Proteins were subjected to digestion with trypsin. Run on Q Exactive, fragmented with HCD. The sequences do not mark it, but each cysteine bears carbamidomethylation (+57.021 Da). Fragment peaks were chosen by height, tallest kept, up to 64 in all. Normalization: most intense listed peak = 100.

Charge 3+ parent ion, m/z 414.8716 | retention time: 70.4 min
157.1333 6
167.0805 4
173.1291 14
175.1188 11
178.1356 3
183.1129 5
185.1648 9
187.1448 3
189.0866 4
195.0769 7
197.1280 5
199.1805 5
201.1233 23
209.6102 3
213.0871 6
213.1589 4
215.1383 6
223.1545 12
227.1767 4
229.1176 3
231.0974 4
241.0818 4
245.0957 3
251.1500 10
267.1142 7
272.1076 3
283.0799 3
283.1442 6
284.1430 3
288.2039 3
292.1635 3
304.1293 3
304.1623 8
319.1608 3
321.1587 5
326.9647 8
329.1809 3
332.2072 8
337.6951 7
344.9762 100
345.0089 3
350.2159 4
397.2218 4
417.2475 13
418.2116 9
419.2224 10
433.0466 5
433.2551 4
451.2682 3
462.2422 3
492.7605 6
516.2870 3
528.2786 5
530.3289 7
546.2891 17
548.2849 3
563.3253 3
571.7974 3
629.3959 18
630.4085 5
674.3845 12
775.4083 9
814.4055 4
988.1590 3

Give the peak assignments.
y4 (546.2891), y3 (417.2475), y5 (674.3845), y1 (175.1188), y6 2+ (419.2224), y2 (304.1623), y5 2+ (337.6951), y7 2+ (492.7605), y4-H2O (528.2786), b2-H2O (241.0818), a2 (231.0974), y5-NH3 2+ (329.1809)

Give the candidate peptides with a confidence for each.
EEFYKELER, probability 99%

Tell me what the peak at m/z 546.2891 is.
The peak at m/z 546.2891 belongs to y4, i.e. the last 4 residues (ELER), charge 1+.

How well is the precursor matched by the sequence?
The m/z calculates to 414.8715, so the error is +0.1 ppm.

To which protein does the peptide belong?
Transcription termination/antitermination protein NusA (nusA, O66618), residues 89 to 97.